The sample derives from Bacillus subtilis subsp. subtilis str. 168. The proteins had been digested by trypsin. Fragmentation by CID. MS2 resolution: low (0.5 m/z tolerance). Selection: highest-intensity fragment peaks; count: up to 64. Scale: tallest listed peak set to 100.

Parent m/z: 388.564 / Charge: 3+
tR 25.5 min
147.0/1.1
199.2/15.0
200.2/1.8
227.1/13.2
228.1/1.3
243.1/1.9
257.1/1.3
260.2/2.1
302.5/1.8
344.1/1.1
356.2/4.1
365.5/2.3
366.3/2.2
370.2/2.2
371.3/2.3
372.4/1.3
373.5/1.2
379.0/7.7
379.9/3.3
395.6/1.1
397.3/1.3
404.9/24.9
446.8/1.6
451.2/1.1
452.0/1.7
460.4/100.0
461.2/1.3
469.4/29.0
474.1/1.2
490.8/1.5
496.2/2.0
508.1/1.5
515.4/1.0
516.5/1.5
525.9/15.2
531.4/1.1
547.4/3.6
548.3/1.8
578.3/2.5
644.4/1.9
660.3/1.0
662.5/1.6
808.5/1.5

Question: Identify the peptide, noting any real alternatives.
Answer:
* LLEPSQVHLK (confident, 99%)

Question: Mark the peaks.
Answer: 199.2 -> a2 or y3^2 | 227.1 -> b2 | 260.2 -> y2 | 404.9 -> y7^2 | 460.4 -> y8-H2O^2 | 469.4 -> y8^2 | 496.2 -> y4 | 525.9 -> y9^2

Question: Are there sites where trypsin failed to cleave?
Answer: The peptide contains none.

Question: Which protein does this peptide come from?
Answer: Uncharacterized protein YvyC (yvyC, P39737), residues 50 to 59.

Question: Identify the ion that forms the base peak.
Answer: What appears at m/z 460.4 is y8-H2O^2, namely the last 8 residues (EPSQVHLK), charge 2+ after loss of water.